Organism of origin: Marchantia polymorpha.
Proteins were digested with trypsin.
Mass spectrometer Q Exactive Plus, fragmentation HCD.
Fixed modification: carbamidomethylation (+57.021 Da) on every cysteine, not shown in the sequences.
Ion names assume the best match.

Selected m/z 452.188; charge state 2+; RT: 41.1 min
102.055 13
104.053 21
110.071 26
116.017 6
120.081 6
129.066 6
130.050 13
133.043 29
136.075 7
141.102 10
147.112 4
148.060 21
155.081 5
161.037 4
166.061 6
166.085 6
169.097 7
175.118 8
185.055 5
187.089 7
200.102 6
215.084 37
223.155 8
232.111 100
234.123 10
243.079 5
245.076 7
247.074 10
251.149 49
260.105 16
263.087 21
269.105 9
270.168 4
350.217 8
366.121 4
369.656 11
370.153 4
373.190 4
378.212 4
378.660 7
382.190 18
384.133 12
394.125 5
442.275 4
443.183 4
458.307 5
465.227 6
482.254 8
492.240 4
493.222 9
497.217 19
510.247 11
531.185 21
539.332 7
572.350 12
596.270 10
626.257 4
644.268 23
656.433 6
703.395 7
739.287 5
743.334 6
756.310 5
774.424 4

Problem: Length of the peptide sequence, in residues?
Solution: The peptide has 7 residues.

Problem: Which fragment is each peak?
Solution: 148.060 y1, 263.087 y2, 394.125 y3, 531.185 y4, 644.268 y5, 743.334 y6, 260.105 b2, 373.190 b3, 510.247 b4, 756.310 b6, 378.660 b6^2+, 130.050 y1-18, 245.076 y2-18, 626.257 y5-18, 492.240 b4-18, 369.656 b6-18^2+, 133.043 a1, 232.111 a2, 482.254 a4, 443.183 precursor-18^2+, 223.155 int(LH-28), 247.074 int(MD), 251.149 int(LH), 269.105 int(HM), 350.217 int(VLH), 382.190 int(LHM), 384.133 int(HMD), 497.217 int(LHMD), 102.055 imm. E, 104.053 imm. M, 110.071 imm. H

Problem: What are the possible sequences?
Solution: CVLHMDE
Estimated confidence: secure, 99%
Also possible: nothing close

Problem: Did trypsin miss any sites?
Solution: Missed sites: 0.

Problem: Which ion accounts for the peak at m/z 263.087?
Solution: m/z 263.087 is y2: the last 2 residues (DE), charge 1+.

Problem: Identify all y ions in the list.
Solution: y1, y2, y3, y4, y5 and y6.

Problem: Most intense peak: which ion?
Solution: That's a2 at m/z 232.111, in other words the first 2 residues (CV), charge 1+, minus CO.